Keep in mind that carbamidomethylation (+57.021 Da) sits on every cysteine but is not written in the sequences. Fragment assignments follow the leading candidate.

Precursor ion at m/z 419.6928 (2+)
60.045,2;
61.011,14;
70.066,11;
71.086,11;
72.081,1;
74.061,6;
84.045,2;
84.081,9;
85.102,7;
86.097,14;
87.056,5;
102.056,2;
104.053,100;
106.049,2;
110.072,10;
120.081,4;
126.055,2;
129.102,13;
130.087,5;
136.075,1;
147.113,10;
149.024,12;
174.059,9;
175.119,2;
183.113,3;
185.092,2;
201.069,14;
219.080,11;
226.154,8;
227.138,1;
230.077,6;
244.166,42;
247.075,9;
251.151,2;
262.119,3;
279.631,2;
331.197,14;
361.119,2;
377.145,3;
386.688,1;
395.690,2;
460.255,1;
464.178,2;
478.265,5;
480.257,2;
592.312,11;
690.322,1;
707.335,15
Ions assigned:
- y1 +K, 147.113
- y2 +P, 244.166
- y3 +S, 331.197
- y4 +F, 478.265
- y5 +N, 592.312
- y6 +D, 707.335
- b2 +MD, 247.075
- b3 +N, 361.119
- y1-H2O, 129.102
- y1-NH3, 130.087
- y2-H2O, 226.154
- y2-NH3, 227.138
- y4-H2O, 460.255
- a2, 219.080
- int(SP), 185.092
- int(DN), 230.077
- int(NF), 262.119
- int(DNF), 377.145
- int(DNFS), 464.178
- S immonium, 60.045
- P immonium, 70.066
- K-NH3 immonium, 84.081
- N immonium, 87.056
- M immonium, 104.053
- F immonium, 120.081
Match: MDNFSPK - firm, 99%
Modified residues: none
Mass error: +2.3 ppm
Share of listed intensity explained: 71%
Protein: E3 ubiquitin-protein ligase Topors (TOPORS, Q9NS56)
Position in protein: 77-83
Protein's organism: Homo sapiens
Measured neutral mass: 837.371 Da
Order not fixed by the main ion series: none

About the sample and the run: In terms of species, the sample is from Homo sapiens. Recorded for this sample: strain: U2OS; treatment: hydroxyurea; time: 2 h; extract: His10-SUMO-2 conjugate purification (denaturing). The enzyme used for digestion was trypsin. Fragmentation method: HCD.